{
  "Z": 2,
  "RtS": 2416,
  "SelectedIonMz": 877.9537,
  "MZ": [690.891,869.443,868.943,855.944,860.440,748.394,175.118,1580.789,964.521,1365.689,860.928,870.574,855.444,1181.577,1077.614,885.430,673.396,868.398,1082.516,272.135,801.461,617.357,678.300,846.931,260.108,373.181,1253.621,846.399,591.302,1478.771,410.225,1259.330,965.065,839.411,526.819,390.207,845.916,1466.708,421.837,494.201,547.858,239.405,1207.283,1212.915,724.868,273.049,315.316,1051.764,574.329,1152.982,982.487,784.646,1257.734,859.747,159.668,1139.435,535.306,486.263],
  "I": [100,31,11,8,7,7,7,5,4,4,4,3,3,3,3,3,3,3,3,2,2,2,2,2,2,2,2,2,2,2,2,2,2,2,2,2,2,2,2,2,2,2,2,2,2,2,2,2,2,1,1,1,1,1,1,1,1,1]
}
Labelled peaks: 175.118 y1 +R, 390.207 y3 +TN, 574.329 y5 +AL, 673.396 y6 +V, 801.461 y7 +Q, 964.521 y8 +Y, 1077.614 y9 +L, 617.357 y10 2+ +R, 690.891 y11 2+ +F, 748.394 y12 2+ +D, 260.108 b2 +MQ, 678.300 b5 +DFR, 1082.516 b8 +LYQ, 1181.577 b9 +V, 591.302 b9 2+, 1365.689 b11 +AL, 1580.789 b13 +TN, 272.135 y2-NH3, 373.181 y3-NH3, 486.263 y4-NH3, 1478.771 y12-NH3, 724.868 b12-H2O 2+, 868.943 prec-H2O 2+, 869.443 prec-NH3 2+
Assignment: MQDFRLYQVALTNR
Estimated probability: 99%
PTMs: none | Molecular formula: C77H123N23O22S | Theoretical neutral mass: 1753.8934 Da | Cleavages seen: 10 of 13 | Neutral mass: 1753.893 Da | Order not shown by the fragments: M1-Q2, A10-L11, T12-N13

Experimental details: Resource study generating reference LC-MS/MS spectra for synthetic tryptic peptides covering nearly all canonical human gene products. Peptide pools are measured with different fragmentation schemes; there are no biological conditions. Spectra were acquired by HCD fragmentation. The peptides are synthetic standards.